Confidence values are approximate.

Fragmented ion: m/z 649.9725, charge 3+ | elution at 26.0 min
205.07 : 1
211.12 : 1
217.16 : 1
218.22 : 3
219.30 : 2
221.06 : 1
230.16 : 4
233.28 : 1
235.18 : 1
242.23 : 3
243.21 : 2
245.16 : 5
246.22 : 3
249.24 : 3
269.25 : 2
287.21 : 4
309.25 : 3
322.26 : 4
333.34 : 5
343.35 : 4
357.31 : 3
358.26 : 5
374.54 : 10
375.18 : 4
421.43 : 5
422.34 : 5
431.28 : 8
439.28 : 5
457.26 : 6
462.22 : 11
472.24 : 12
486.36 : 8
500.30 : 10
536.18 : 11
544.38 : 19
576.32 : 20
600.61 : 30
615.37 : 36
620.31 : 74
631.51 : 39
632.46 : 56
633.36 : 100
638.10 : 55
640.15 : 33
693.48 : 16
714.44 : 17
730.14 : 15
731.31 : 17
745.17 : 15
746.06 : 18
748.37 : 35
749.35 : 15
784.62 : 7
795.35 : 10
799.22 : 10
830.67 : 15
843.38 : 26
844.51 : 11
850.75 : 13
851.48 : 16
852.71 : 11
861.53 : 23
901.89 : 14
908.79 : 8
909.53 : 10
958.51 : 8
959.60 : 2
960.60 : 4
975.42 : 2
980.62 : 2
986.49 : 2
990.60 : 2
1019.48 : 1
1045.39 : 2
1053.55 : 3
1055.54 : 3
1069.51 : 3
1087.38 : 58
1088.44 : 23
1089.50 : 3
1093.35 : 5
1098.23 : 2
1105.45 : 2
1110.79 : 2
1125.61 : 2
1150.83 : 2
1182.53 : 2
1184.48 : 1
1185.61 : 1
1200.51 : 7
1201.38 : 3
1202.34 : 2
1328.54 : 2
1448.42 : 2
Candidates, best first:
  TQLEELEDELQGTEDAK | very high
Modifications: none
Matched intensity: 41%
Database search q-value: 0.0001
Precursor neutral mass: 1946.896 Da
Labelled peaks: 218.22: y2, 333.34: y3, 462.22: y4, 620.31: y6, 748.37: y7, 861.53: y8, 431.28: y8 2+, 1105.45: y10, 230.16: b2, 343.35: b3, 472.24: b4, 714.44: b6, 843.38: b7, 958.51: b8, 1087.38: b9, 1200.51: b10, 600.61: b10 2+, 693.48: b12 2+, 901.89: b16 2+, 731.31: y7-NH3, 1069.51: b9-H2O, 544.38: b9 2+ or y10-H2O 2+, 749.35: y7 isotope, 844.51: b7 isotope, 959.60: b8 isotope, 1088.44: b9 isotope, 1201.38: b10 isotope

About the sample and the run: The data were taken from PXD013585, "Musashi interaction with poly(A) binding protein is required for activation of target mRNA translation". Material from Xenopus laevis was analysed. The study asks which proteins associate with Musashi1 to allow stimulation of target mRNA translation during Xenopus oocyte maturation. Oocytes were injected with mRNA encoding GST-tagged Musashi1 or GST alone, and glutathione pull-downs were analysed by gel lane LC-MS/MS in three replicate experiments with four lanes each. The sample: material: oocytes; extract: glutathione pull-down, in-gel tryptic digest. Protease for the digest: trypsin. Spectra were acquired on LTQ Orbitrap Velos. Fragment m/z values are accurate only to about 0.5.